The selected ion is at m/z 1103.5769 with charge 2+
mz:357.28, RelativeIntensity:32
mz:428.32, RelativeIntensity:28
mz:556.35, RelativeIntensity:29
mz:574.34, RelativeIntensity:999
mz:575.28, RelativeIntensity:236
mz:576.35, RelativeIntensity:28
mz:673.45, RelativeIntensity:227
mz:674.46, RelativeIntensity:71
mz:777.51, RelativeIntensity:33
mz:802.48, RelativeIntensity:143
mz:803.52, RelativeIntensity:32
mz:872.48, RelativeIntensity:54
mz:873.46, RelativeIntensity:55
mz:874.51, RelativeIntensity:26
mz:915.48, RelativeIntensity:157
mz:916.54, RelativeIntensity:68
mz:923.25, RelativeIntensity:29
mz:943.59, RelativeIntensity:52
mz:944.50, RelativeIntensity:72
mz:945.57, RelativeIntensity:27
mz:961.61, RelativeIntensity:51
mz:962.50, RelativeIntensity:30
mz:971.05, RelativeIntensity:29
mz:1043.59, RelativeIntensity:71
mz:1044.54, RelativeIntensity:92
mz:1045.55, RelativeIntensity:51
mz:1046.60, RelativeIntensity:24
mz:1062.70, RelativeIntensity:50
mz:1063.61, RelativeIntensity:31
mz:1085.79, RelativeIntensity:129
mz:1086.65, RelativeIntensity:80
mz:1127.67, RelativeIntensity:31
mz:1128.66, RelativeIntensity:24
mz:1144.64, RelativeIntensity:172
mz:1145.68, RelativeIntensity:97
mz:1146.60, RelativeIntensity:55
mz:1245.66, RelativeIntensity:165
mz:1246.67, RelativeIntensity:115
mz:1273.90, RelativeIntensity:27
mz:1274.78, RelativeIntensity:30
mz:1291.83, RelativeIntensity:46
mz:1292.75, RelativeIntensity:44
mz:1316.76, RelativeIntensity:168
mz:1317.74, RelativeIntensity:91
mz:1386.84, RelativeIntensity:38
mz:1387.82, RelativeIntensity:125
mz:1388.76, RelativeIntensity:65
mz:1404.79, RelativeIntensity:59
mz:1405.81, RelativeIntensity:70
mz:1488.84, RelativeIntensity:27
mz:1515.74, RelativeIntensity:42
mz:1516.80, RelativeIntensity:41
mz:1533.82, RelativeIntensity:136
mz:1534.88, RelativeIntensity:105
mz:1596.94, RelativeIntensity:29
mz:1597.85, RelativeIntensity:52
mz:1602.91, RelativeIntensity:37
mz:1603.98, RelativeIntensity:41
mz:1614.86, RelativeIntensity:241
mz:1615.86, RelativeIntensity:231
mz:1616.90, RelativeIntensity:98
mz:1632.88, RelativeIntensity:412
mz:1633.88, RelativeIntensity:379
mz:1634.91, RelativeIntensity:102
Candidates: {"TFILENTAATTQLEVPMQAK": "high"}
Molecular formula: C97H160N24O32S
Theoretical neutral mass: 2205.1351 Da
Bonds covered: 12 of 19
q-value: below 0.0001
Measured neutral mass: 2205.139 Da
Residues the ladder does not order: T1-I3, L4-E5, P16-K20
Labelled peaks: 574.34 y5+; 1632.88 b15+; 1633.88 b15+ M+1; 1614.86 b15-H2O+; 575.28 y5+ M+1; 673.45 y6+; 1144.64 y10+; 1316.76 y12+; 1245.66 y11+; 915.48 y8+; 802.48 y7+ or b7-NH3+; 1533.82 b14+; 1387.82 y13+; 1246.67 y11+ M+1; 1534.88 b14+ M+1; 1145.68 y10+ M+1; 1044.54 b10-H2O+; 1317.74 y12+ M+1; 944.50 b9-NH3+; 674.46 y6+ M+1; 1043.59 y9+; 916.54 y8+ M+1; 1388.76 y13+ M+1; 1404.79 b13+; 873.46 b8-NH3+; 872.48 b8-H2O+; 943.59 b9-H2O+; 961.61 b9+; 1062.70 b10+; 1291.83 b12+; 1292.75 b12+ M+1; 1515.74 b14-H2O+; 1603.98 y15+ M+1; 1386.84 b13-H2O+; 1602.91 y15+; 1063.61 b10+ M+1; 1127.67 y10-NH3+; 962.50 b9+ M+1; 1274.78 b12-NH3+; 556.35 y5-H2O+; 923.25 y17++; 1488.84 y14+; 945.57 b9-NH3+ M+1; 874.51 b8-NH3+ M+1; 1128.66 y10-NH3+ M+1

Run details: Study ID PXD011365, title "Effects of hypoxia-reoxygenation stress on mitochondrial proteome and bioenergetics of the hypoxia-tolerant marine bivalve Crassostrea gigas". Source organism: Magallana gigas. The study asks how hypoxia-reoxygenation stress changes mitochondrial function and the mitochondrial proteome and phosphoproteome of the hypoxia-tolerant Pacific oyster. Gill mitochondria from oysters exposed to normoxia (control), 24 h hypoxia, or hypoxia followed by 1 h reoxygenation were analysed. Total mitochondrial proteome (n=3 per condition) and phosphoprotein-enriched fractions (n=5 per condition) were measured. The sample: material: gill mitochondria; extract: phosphoprotein-enriched mitochondrial proteins. The sample was digested using trypsin. Fragment masses are of low resolution, good to about 0.5 m/z.